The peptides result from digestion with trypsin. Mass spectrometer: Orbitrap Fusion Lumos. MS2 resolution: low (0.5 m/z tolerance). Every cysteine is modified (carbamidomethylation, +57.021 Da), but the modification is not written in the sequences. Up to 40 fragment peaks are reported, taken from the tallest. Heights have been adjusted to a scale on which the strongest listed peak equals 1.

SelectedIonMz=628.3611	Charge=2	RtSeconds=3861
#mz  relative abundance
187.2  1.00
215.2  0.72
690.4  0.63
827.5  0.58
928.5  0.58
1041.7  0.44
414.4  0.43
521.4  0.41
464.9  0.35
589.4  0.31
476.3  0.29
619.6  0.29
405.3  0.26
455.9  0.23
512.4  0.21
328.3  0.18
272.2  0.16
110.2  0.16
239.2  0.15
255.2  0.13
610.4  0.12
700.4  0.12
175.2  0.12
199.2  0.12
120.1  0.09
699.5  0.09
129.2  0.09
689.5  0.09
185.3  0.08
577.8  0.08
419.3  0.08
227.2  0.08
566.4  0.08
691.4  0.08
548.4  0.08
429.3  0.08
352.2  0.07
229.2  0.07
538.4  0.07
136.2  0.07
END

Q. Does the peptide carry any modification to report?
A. None to report.

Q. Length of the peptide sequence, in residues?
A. 11 amino acid residues.

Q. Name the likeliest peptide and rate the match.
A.
1) TILTHTLGFPR | 99%

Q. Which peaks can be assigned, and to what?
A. 187.2 a2, 215.2 b2, 690.4 y6, 827.5 y7, 928.5 y8, 1041.7 y9, 414.4 y7++, 521.4 y9++, 464.9 y8++, 589.4 y5, 476.3 y4, 619.6 prec-H2O++, 405.3 y7-H2O++, 455.9 y8-H2O++, 512.4 y9-H2O++, 328.3 b3, 272.2 y2, 110.2 imm H, 255.2 y2-NH3, 175.2 y1, 120.1 imm F, 577.8 y10++, 419.3 y3, 566.4 b5, 691.4 y6 iso1, 548.4 b5-H2O, 429.3 b4, 538.4 a5

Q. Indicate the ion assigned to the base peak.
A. The signal at m/z 187.2 corresponds to a2, namely the first 2 residues (TI), charge 1+, minus CO.

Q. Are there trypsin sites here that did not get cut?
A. No missed sites.